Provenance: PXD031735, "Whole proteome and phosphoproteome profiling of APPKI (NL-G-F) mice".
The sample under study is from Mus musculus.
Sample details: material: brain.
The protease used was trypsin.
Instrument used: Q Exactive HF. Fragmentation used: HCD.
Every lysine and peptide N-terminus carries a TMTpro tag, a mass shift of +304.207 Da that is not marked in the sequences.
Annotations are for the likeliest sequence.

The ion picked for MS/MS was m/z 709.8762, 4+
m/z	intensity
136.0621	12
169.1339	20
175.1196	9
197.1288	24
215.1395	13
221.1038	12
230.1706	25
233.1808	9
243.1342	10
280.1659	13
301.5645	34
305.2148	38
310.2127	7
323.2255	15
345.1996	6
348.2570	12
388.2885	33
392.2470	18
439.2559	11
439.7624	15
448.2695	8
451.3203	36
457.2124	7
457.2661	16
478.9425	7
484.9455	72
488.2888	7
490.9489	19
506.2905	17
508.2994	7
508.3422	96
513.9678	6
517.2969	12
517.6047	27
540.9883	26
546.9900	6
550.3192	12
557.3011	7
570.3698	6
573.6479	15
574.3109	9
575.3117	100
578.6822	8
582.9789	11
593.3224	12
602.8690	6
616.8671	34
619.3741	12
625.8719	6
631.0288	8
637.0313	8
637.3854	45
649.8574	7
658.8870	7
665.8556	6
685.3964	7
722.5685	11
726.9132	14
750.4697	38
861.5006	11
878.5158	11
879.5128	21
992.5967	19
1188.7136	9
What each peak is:
ion	m/z
b3-H3PO4	575.3117
y2	508.3422
y3	637.3854
intact tag	305.2148
y4	750.4697
y1	451.3203
b6-H3PO4^2+	616.8671
PV internal	197.1288
y5	879.5128
PV-CO internal	169.1339
y6	992.5967
b1	392.2470
b2	506.2905
LE-CO internal	215.1395
y3-H2O	619.3741
PVLE internal	439.2559
y5-H2O	861.5006
LE internal	243.1342
y8	1188.7136
b7-H3PO4^2+	685.3964
PVL internal	310.2127
y6-NH3^2+	488.2888
KH internal	570.3698
b6^2+	665.8556
Likeliest peptide: SNS[+79.9663]PQKHT[+79.9663]PVLELEGK
Probability correct: 0.99
Modified residues: phosphorylation on S3 and phosphorylation on T8 | Chemical formula: C100[13C]21H203N25[15N]6O41P2 | Precursor mass error: +0.1 ppm | Matched intensity: 52% | Bonds covered: 10 of 15 | Protein match: Adenylyl cyclase-associated protein 2 (Cap2, Q9CYT6) | Residues: 314-329 | Order taken from the database: S3-K6, H7-T8, P9-V10